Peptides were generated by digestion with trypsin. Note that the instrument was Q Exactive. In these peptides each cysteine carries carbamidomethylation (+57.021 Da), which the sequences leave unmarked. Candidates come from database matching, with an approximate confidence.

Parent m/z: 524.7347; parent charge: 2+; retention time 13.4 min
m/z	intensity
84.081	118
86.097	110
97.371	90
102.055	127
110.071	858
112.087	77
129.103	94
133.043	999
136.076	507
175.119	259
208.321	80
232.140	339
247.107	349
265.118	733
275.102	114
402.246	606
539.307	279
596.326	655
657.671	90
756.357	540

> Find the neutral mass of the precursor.
First m/z − 1.00728, then × 2: 1047.455 Da.

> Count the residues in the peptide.
Number of residues: 9.

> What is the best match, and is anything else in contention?
EYCGHGIGR
Confidence: 0.99
Runners-up: nothing close

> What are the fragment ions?
86.097 imm. L/I; 102.055 a1; 110.071 imm. H; 112.087 imm. R-NH3; 133.043 imm. C(cam); 136.076 imm. Y; 175.119 y1; 232.140 y2; 265.118 a2; 275.102 b2-H2O; 402.246 y4; 539.307 y5; 596.326 y6; 756.357 y7